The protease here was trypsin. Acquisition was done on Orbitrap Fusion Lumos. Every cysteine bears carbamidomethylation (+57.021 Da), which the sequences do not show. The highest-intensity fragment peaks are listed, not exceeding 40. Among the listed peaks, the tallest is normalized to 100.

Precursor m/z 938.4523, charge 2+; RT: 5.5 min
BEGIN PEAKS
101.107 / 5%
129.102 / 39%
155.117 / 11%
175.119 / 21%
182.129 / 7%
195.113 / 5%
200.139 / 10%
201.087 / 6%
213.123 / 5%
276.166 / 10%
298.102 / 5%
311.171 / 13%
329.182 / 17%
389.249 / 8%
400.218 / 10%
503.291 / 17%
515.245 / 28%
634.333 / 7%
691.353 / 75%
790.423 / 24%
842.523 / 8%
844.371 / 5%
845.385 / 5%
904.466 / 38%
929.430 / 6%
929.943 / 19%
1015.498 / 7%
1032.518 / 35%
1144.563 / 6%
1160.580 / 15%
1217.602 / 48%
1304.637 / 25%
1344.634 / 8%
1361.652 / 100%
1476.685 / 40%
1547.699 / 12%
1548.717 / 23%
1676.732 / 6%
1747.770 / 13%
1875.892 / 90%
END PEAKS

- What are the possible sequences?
  KAEADGSGQQNVGMNLTR
How sure: almost certain

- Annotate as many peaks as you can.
  175.119 y_1, 276.166 y_2, 389.249 y_3, 503.291 y_4, 634.333 y_5, 691.353 y_6, 790.423 y_7, 904.466 y_8, 1032.518 y_9, 1160.580 y_10, 1217.602 y_11, 1304.637 y_12, 1361.652 y_13, 1476.685 y_14, 200.139 b_2, 329.182 b_3, 400.218 b_4, 515.245 b_5, 844.371 b_9, 1015.498 y_9-NH3, 1344.634 y_13-NH3, 182.129 b_2-H2O, 311.171 b_3-H2O, 101.107 a_1, 929.943 precursor-NH3++, 1875.892 precursor, 201.087 AE internal